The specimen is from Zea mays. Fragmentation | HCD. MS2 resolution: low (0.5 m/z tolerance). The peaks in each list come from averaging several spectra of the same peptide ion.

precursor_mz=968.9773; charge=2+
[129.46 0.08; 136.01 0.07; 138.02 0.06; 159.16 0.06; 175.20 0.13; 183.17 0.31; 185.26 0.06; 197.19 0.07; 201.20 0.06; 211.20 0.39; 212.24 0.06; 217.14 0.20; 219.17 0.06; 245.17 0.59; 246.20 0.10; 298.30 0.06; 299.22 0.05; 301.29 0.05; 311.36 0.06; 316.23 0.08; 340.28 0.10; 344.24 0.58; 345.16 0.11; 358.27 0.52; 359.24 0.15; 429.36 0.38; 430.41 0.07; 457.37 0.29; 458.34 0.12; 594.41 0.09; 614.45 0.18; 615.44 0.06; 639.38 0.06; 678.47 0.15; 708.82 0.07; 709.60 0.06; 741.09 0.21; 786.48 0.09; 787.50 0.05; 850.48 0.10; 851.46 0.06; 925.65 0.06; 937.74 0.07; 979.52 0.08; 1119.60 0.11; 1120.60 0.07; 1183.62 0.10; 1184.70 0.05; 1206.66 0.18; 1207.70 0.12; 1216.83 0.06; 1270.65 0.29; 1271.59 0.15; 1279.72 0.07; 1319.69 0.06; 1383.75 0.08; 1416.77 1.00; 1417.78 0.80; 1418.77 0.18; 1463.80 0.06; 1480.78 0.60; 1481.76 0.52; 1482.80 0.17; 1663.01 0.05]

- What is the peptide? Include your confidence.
  IPFVPISGFEGDNM[+15.9949]IER [99%]

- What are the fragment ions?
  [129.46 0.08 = unassigned; 136.01 0.07 = unassigned; 138.02 0.06 = unassigned; 159.16 0.06 = unassigned; 175.20 0.13 = y1; 183.17 0.31 = a2; 185.26 0.06 = unassigned; 197.19 0.07 = unassigned; 201.20 0.06 = unassigned; 211.20 0.39 = b2; 212.24 0.06 = unassigned; 217.14 0.20 = unassigned; 219.17 0.06 = unassigned; 245.17 0.59 = unassigned; 246.20 0.10 = unassigned; 298.30 0.06 = unassigned; 299.22 0.05 = unassigned; 301.29 0.05 = unassigned; 311.36 0.06 = unassigned; 316.23 0.08 = unassigned; 340.28 0.10 = b3-H2O; 344.24 0.58 = unassigned; 345.16 0.11 = unassigned; 358.27 0.52 = b3; 359.24 0.15 = b3 isotope; 429.36 0.38 = a4; 430.41 0.07 = unassigned; 457.37 0.29 = b4; 458.34 0.12 = b4 isotope; 594.41 0.09 = unassigned; 614.45 0.18 = unassigned; 615.44 0.06 = unassigned; 639.38 0.06 = a6; 678.47 0.15 = y5; 708.82 0.07 = unassigned; 709.60 0.06 = unassigned; 741.09 0.21 = y13++; 786.48 0.09 = unassigned; 787.50 0.05 = unassigned; 850.48 0.10 = y7; 851.46 0.06 = y7 isotope; 925.65 0.06 = unassigned; 937.74 0.07 = unassigned; 979.52 0.08 = y8; 1119.60 0.11 = unassigned; 1120.60 0.07 = unassigned; 1183.62 0.10 = y10; 1184.70 0.05 = y10 isotope; 1206.66 0.18 = unassigned; 1207.70 0.12 = unassigned; 1216.83 0.06 = unassigned; 1270.65 0.29 = y11; 1271.59 0.15 = y11 isotope; 1279.72 0.07 = unassigned; 1319.69 0.06 = unassigned; 1383.75 0.08 = y12; 1416.77 1.00 = unassigned; 1417.78 0.80 = unassigned; 1418.77 0.18 = unassigned; 1463.80 0.06 = y13-NH3; 1480.78 0.60 = y13; 1481.76 0.52 = y13 isotope; 1482.80 0.17 = unassigned; 1663.01 0.05 = unassigned]

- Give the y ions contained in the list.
  y1, y5, y7, y8, y10, y11, y12 and y13.

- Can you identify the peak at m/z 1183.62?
  The signal at m/z 1183.62 is annotated y10: the last 10 residues (GFEGDNMIER), charge 1+.

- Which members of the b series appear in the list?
  b2, b3 and b4.